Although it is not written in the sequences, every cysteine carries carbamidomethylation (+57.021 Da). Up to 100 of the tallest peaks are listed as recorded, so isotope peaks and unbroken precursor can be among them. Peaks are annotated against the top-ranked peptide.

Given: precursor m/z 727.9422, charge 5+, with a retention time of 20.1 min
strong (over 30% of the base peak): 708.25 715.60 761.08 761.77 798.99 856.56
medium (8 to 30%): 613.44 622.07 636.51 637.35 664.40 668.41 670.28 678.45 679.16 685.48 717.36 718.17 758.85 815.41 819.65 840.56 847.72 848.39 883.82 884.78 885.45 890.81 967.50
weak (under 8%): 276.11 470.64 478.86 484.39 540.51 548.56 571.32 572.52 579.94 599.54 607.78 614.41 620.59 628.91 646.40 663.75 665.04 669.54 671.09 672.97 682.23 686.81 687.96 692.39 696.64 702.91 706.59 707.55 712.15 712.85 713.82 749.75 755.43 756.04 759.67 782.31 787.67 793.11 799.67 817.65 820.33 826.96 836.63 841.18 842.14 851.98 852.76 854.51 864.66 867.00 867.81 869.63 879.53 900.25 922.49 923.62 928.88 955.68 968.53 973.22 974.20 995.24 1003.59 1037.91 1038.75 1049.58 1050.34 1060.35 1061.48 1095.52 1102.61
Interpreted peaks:
* 276.11 = y2 +EK
* 646.40 = y5 +VRD
* 717.36 = y13^2+
* 890.81 = y23^3+
* 854.51 = b7
* 967.50 = b8 +L
* 1095.52 = b9 +Q
* 670.28 = b11^2+ +ML
* 856.56 = b14^2+ +CLV
* 968.53 = b8 isotope
Putative peptide: DVM(ox)QNHLLQMLCLVAM(diox)EKPASTNSDDVRDEK
Match confidence: 70%
Could also be: DVMQNH(ox)LLQMLCLVAM(diox)EKPASTNSDDVRDEK (confidence 10%); something else (confidence 20%)
The site of the modification is ambiguous.

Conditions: The analysed material came from Homo sapiens. Purified or anti-Flag immunopurified G6PD run on SDS-PAGE, band excised, in-gel trypsin digestion; nano-LC C18 70 min gradient on LTQ Orbitrap XL, 60,000 resolution full scan, top-5 CID MS/MS in ion trap. Conditions of this sample: strain: HEK293T; material: Flag-immunopurified G6PD from cells; genotype: G6PD site-specific acetyl-lysine K408; extract: in-gel trypsin digest of G6PD band. The protein sample was treated with trypsin for digestion. How were the ions fragmented? By CID. The fragment scans are low resolution (about ±0.5 m/z).